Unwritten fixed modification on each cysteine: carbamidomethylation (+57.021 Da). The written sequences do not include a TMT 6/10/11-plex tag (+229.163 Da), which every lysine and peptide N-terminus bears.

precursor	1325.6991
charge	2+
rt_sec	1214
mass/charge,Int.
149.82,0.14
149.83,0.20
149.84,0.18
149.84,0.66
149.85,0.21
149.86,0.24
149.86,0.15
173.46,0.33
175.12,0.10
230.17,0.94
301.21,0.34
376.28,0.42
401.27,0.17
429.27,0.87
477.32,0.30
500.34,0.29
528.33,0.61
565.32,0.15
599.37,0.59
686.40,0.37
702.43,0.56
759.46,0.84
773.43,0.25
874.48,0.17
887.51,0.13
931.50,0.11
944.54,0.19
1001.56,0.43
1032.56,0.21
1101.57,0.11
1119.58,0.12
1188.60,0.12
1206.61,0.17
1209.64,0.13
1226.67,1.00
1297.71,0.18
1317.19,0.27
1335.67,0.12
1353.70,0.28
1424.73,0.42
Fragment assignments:
230.17 → tag ion
301.21 → b1
376.28 → y1
401.27 → a2
429.27 → b2
477.32 → y2
500.34 → a3
528.33 → b3
599.37 → b4
686.40 → b5
702.43 → y4
759.46 → y5
773.43 → b6
874.48 → b7
887.51 → y6
931.50 → b8
944.54 → y7
1001.56 → y8
1032.56 → b9
1101.57 → b10-H2O
1119.58 → b10
1188.60 → b11-H2O
1206.61 → b11
1209.64 → y10-NH3
1226.67 → y10
1297.71 → y11
1317.19 → prec-NH3++
1335.67 → b12-H2O
1424.73 → b13
Peptide matches:
1. AQVASSTGTSSFAPQGGQGPQTK (0.99)
Modified residues: only the fixed ones; Elemental formula: C107[13C]8H186N30[15N]2O39; Intensity explained: 80%; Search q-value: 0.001; Observed mass: 2649.384 Da; Residues the ladder does not order: P14-Q15, P20-Q21

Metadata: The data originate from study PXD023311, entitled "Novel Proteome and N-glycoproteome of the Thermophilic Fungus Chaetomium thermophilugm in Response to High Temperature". The origin of the sample is Thermochaetoides thermophila. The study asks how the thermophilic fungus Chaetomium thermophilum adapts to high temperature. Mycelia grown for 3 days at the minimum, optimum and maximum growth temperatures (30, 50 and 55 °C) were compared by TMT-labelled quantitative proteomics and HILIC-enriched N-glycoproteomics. Recorded for this sample: strain: CGMCC 3.17990; material: mycelium; medium: CCM medium; time: 3 days growth; temperature: 30, 50 and 55 °C mixed in one TMT set; fraction: 3. Cleavage enzyme: trypsin. Spectra were acquired by HCD fragmentation; the instrument was Q Exactive Plus.